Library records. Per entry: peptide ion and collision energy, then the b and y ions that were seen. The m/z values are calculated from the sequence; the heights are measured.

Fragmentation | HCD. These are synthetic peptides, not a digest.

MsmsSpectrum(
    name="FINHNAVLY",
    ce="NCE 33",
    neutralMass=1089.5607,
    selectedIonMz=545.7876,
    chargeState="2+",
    masses=np.array([182.081, 261.160, 295.165, 313.656, 349.174, 375.203, 512.262, 626.305, 697.342, 796.410, 909.494]),
    heights=np.array([86, 3, 43, 3, 10, 2, 12, 27, 100, 81, 11]),
    ion=["y1", "b2", "y2", "b5^2", "b6^2", "b3", "b4", "b5", "b6", "b7", "b8"]
)

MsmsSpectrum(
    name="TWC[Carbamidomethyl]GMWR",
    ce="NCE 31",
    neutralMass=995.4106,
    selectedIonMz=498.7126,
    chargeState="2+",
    masses=np.array([175.119, 288.134, 355.149, 361.198, 448.189, 492.239, 549.260, 709.291, 895.370]),
    heights=np.array([5, 18, 2, 3, 2, 2, 24, 100, 5]),
    ion=["y1", "b2", "y5^2", "y2", "y6^2", "y3", "y4", "y5", "y6"]
)

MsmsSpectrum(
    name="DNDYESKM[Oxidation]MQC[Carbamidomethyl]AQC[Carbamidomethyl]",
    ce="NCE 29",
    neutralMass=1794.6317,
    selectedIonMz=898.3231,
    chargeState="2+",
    masses=np.array([179.048, 230.077, 307.107, 345.104, 378.144, 500.190, 508.167, 538.175, 565.710, 629.739, 637.210, 666.233, 709.755, 724.242, 745.273, 797.274, 852.337, 999.372, 1072.404, 1130.413, 1159.436, 1258.471, 1288.479, 1418.502, 1451.542, 1489.539, 1617.598]),
    heights=np.array([90, 32, 61, 100, 25, 3, 18, 31, 2, 8, 22, 11, 17, 11, 5, 3, 10, 17, 10, 22, 25, 26, 14, 7, 5, 10, 4]),
    ion=["y1", "b2", "y2", "b3", "y3", "b8^2", "b4", "y4", "b9^2", "b10^2", "b5", "y5", "b11^2", "b6", "b12^2", "y6", "b7", "b8", "y8", "b9", "y9", "b10", "y10", "b11", "y11", "b12", "b13"]
)

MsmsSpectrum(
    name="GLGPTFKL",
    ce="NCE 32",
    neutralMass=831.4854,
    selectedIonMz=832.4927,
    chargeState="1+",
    masses=np.array([171.113, 228.134, 260.197, 325.187, 407.265, 426.235, 508.313, 573.303, 605.366, 662.387, 701.398, 775.471]),
    heights=np.array([9, 16, 62, 5, 44, 24, 5, 50, 52, 100, 21, 9]),
    ion=["b2", "b3", "y2", "b4", "y3", "b5", "y4", "b6", "y5", "y6", "b7", "y7"]
)

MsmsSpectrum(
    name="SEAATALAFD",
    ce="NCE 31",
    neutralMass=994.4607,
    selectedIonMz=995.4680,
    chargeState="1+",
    masses=np.array([217.082, 281.113, 288.119, 352.150, 359.156, 460.204, 465.234, 531.241, 536.271, 644.325, 715.362]),
    heights=np.array([29, 43, 100, 10, 61, 35, 8, 88, 4, 55, 24]),
    ion=["b2", "y2", "b3", "y3", "b4", "b5", "y4", "b6", "y5", "b7", "b8"]
)

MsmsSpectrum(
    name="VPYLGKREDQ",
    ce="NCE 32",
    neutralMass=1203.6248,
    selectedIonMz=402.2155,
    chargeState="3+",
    masses=np.array([147.076, 197.128, 366.685, 423.227, 504.759, 547.247, 553.285, 675.342, 732.363, 845.448, 1008.511]),
    heights=np.array([9, 4, 6, 25, 35, 9, 36, 7, 100, 94, 41]),
    ion=["y1", "b2", "y6^2", "y7^2", "y8^2", "y4", "y9^2", "y5", "y6", "y7", "y8"]
)

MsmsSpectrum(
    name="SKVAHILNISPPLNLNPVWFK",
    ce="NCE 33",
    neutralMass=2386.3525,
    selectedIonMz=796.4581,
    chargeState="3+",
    masses=np.array([147.113, 216.134, 294.181, 315.203, 386.240, 432.259, 480.261, 488.801, 523.299, 532.317, 580.843, 614.348, 629.369, 636.383, 662.874, 676.382, 749.467, 790.425, 863.510, 903.509, 976.594, 1017.552, 1047.597, 1063.626, 1130.636, 1227.688, 1324.741, 1411.773]),
    heights=np.array([11, 6, 17, 2, 1, 11, 15, 5, 13, 7, 9, 10, 2, 17, 100, 27, 13, 15, 19, 6, 14, 13, 5, 31, 7, 27, 25, 2]),
    ion=["y1", "b2", "y2", "b3", "b4", "b8^2", "y3", "b9^2", "b5", "b10^2", "b11^2", "y10^2", "b12^2", "b6", "y11^2", "y5", "b7", "y6", "b8", "y7", "b9", "y8", "b19^2", "b10", "y9", "y10", "y11", "y12"]
)